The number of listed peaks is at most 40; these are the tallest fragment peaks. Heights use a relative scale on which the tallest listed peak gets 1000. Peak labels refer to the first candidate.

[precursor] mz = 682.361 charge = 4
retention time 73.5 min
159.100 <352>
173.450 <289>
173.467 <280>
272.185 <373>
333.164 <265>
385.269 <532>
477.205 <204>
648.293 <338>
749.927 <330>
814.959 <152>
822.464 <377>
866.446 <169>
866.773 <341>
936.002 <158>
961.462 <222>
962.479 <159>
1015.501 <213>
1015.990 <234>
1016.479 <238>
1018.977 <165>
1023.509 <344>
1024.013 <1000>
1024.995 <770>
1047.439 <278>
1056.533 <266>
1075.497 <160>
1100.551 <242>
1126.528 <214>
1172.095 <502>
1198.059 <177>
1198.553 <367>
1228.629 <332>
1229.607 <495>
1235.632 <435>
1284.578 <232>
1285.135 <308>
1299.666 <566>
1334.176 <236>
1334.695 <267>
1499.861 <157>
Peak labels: 159.100 -> z1, 272.185 -> z2, 385.269 -> z3, 749.927 -> z14 2+, 866.446 -> z23 3+, 866.773 -> z23 3+ M+1, 1100.551 -> c9, 1172.095 -> c21 2+, 1228.629 -> c22 2+, 1229.607 -> c10, 1499.861 -> z14+H
Proposed sequence: LQEAENRNQELSQSVSSTARPLLR
Confidence in the match: fairly high
PTMs: none
Theoretical neutral mass: 2725.4107 Da
Matched intensity: 30%
Cleavages seen: 6 of 23
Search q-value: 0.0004
Measured neutral mass: 2725.415 Da
Order not shown by the fragments: Q2-Q9, L11-P21

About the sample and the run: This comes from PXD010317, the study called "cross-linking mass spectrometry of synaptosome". Source organism: Mus musculus. Recorded for this sample: run type: fraction series; strain: C57BL/6; material: cerebellum; extract: synaptosome fraction; treatment: DSSO cross-linking; fraction: SCX fraction 17. Proteolysis: trypsin. Instrument: LTQ Orbitrap Elite (fragmentation by ETD).